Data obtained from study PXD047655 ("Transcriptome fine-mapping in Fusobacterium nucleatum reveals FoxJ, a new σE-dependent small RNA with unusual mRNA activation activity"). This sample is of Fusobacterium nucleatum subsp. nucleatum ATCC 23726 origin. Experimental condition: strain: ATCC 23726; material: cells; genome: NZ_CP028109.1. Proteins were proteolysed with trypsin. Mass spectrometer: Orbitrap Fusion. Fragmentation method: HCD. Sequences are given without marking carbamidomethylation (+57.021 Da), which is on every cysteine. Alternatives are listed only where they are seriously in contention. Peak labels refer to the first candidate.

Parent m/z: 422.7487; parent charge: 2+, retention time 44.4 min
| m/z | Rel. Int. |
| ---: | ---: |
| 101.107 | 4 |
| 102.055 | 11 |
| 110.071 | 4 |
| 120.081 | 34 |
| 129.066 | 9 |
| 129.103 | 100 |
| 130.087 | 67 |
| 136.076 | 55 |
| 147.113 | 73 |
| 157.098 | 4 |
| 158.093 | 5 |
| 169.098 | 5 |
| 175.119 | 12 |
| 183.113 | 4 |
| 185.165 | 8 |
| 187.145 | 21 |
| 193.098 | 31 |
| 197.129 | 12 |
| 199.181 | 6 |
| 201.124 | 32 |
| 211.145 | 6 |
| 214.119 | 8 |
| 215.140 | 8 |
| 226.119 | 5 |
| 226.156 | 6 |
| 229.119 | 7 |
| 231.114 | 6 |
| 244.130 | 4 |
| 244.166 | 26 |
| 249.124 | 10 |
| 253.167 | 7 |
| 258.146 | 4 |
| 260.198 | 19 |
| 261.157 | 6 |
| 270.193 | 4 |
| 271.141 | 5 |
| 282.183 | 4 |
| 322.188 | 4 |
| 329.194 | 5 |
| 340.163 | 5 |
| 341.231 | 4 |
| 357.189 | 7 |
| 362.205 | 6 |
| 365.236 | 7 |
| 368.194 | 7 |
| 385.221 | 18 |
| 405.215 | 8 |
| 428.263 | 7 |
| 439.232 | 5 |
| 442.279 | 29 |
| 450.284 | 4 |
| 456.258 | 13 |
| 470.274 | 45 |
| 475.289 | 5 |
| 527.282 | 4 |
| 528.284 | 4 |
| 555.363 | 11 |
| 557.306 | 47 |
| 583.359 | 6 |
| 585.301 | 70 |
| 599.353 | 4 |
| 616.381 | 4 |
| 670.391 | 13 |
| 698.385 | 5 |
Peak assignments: 101.107: K immonium; 102.055: E immonium; 129.103: y_1-18; 130.087: y_1-17; 147.113: y_1; 201.124: a_2; 229.119: b_2; 260.198: y_2; 341.231: internal-IRA; 357.189: internal-RAE; 365.236: y_6^2; 368.194: b_3-17; 385.221: b_3; 428.263: a_4; 439.232: b_4-17; 456.258: b_4; 470.274: internal-IRAE; 557.306: a_5; 585.301: b_5; 599.353: y_5-17; 616.381: y_5; 670.391: a_6; 698.385: b_6
Potential peptides:
  DIRAELK, very high
PTMs: none; Formula: C36H65N11O12; Calculated mass: 843.4814 Da; Matched intensity: 58%; Protein match: Elongation factor G (fusA, Q8R602); Protein positions: 200-206; Protein's organism: Fusobacterium nucleatum; Observed mass: 843.483 Da; Residues the ladder does not order: none